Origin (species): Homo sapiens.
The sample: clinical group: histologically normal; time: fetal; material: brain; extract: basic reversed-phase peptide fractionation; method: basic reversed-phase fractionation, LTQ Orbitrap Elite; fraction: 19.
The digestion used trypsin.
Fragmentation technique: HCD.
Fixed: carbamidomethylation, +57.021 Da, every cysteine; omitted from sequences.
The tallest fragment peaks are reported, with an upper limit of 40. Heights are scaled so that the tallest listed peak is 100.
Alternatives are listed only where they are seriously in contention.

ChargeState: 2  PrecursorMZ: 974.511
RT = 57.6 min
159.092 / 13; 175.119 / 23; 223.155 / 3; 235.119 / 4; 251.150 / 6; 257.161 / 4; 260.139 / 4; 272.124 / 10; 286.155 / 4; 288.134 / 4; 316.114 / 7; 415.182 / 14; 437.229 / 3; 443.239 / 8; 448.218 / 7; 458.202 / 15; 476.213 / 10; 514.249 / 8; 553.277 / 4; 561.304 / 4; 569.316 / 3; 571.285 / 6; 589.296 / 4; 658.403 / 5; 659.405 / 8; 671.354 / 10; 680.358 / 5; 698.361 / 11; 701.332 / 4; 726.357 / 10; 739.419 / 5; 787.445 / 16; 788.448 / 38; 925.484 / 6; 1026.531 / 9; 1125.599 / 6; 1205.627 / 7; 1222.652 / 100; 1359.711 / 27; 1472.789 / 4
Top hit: STTWLHPVTGEAVVTGHR - almost certain
Modifications: none; Calculated mass: 1946.9963 Da; Bond coverage: 9 of 17; From protein: Pleckstrin homology domain-containing family A member 5 (PLEKHA5, Q9HAU0); Protein positions: 35-52; Species: Homo sapiens; Observed mass: 1947.007 Da; Order not shown by the fragments: S1-W4, G10-E11, A12-V13, V14-H17
Matched peaks: 175.119 [y1], 569.316 [y5], 739.419 [y7], 925.484 [y9], 1026.531 [y10], 1125.599 [y11], 1222.652 [y12], 1359.711 [y13], 680.358 [y13++], 1472.789 [y14], 476.213 [b4], 589.296 [b5], 726.357 [b6], 1205.627 [y12-NH3], 671.354 [y13-H2O++], 272.124 [b3-H2O], 458.202 [b4-H2O], 571.285 [b5-H2O], 448.218 [a4], 561.304 [a5], 698.361 [a6], 223.155 [internal LH-CO], 235.119 [internal HP], 251.150 [internal LH], 260.139 [internal TW-CO], 288.134 [internal TW], 437.229 [internal WLH], 159.092 [Imm-W]